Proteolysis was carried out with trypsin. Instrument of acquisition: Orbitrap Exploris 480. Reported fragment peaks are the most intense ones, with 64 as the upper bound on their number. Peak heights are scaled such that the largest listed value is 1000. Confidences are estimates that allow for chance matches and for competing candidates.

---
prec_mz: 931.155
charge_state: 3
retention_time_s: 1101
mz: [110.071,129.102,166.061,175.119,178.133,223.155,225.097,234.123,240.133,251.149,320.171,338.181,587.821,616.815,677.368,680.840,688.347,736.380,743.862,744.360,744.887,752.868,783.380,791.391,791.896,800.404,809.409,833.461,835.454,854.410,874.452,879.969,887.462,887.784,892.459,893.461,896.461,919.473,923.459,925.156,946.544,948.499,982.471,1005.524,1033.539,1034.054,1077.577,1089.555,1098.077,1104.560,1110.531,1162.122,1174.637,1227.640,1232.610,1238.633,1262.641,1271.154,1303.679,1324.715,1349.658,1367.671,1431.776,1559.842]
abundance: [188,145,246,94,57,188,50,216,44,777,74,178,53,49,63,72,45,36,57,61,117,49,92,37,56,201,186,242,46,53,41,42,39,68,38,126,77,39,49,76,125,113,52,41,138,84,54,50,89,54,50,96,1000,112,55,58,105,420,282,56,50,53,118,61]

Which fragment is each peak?
175.12 [y1 +R]; 677.37 [y5]; 833.46 [y7 +GV]; 946.54 [y8 +I]; 1077.58 [y9 +M]; 1174.64 [y10 +P]; 587.82 [y10++]; 1303.68 [y11 +E]; 1431.78 [y12 +K]; 1559.84 [y13 +Q]; 879.97 [y15++ +AQ]; 948.50 [y16++ +H]; 1098.08 [y19++ +EGI]; 1162.12 [y20++ +K]; 1227.64 [y21++ +M]; 1271.15 [y22++ +S]; 893.46 [y23+++ +H]; 251.15 [b2 +LH]; 338.18 [b3 +S]; 783.38 [b7]; 896.46 [b8 +I]; 1104.56 [b10 +HA]; 1232.61 [b11 +Q]; 616.82 [b11++]; 680.84 [b12++ +Q]; 744.89 [b13++ +K]; 809.41 [b14++ +E]; 923.46 [b16++ +PM]; 835.45 [y14-H2O++]; 1089.56 [y19-NH3++]; 1262.64 [y22-NH3++]; 320.17 [b3-H2O]; 736.38 [b13-NH3++]; 800.40 [b14-H2O++]; 223.16 [a2]; 925.16 [prec-H2O+++]; 225.10 [internal HS]; 110.07 [imm H]

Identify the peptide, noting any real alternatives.
LHSMKEGIHAQQKEPMIGVNQLFR
How sure: 99%
Other possibilities: none in contention